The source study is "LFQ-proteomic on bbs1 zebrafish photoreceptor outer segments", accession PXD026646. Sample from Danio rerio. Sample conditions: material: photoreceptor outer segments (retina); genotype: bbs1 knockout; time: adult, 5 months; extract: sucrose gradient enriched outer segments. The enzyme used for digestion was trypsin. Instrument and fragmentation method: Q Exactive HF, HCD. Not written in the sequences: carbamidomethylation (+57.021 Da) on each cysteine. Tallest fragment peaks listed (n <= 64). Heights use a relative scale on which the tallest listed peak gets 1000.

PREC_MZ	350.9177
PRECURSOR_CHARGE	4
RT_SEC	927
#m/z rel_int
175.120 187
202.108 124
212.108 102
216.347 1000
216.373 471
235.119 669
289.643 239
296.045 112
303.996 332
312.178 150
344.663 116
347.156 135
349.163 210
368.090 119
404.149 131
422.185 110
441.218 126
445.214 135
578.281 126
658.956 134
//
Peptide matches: {"PHNVM[Oxidation]IDHEHR": "99%"}
PTMs: oxidation on M5 | Precursor mass error: +0.1 ppm | Backbone bonds with an ion: 7 of 10 | Stretches of unproven order: P1-H2, V4-I6
Peaks accounted for: y_1 (175.12); y_3-H2O²⁺ (212.11); b_2 (235.12); y_4²⁺ (289.64); y_2 (312.18); y_5²⁺ (347.16); b_3 (349.16); y_3 (441.22); y_4 (578.28)